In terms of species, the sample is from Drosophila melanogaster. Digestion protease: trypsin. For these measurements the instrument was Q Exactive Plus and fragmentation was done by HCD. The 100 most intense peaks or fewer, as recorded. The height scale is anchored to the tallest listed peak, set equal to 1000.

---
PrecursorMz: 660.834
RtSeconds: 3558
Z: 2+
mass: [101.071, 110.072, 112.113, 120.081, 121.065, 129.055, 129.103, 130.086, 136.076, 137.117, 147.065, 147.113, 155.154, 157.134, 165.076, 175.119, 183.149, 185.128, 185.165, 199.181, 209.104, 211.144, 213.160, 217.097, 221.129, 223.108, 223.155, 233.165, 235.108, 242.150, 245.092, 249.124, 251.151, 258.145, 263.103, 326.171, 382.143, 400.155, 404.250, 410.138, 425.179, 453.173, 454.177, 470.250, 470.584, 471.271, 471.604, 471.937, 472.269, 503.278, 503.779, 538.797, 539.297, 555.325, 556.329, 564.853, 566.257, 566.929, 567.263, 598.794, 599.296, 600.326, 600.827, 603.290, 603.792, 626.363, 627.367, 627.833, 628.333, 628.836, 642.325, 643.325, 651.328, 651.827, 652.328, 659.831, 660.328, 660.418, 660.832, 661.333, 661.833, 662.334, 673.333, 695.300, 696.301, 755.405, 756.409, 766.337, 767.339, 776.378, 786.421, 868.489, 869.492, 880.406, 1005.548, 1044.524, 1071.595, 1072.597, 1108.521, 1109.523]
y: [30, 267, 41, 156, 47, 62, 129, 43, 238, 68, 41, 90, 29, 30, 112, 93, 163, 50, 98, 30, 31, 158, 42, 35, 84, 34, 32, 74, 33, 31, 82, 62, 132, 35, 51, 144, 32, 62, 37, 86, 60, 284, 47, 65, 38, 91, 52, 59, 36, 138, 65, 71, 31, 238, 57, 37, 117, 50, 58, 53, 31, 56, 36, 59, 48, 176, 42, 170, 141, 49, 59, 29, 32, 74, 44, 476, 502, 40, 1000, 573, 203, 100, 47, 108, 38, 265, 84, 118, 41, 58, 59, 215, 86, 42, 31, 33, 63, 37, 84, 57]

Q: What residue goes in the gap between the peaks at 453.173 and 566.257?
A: The difference is 113.084, which corresponds to leucine or isoleucine (L/I), residue mass 113.084.

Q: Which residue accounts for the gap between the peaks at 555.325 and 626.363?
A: The gap is 71.038, which matches alanine (A), residue mass 71.037.

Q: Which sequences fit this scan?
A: (+42.01)-SDAHLEAPPSVR
Chance of being right: 0.99

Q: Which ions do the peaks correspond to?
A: y1 +R 175.119 | y5 555.325 | y6 +A 626.363 | y7 +E 755.405 | y8 +L 868.489 | y9 +H 1005.548 | y9(2+) 503.278 | y10(2+) +A 538.797 | b4 453.173 | b5 +L 566.257 | b6 +E 695.300 | b7 +A 766.337 | a4 425.179 | precursor-H2O(2+) 651.827 | precursor(2+) 660.832 | imm. H 110.072 | b4 isotope 454.177 | y9(2+) isotope 503.779 | y10(2+) isotope 539.297 | y5 isotope 556.329 | b5 isotope 567.263 | y6 isotope 627.367 | precursor-H2O(2+) isotope 652.328 | precursor(2+) isotope 661.333 | precursor(2+) 2nd isotope 661.833 | precursor(2+) 3rd isotope 662.334 | b6 isotope 696.301 | y7 isotope 756.409 | b7 isotope 767.339 | y8 isotope 869.492

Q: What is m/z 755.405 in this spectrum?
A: Ion: y7. m/z: 755.405. Corresponds to the last 7 residues (EAPPSVR), charge 1+.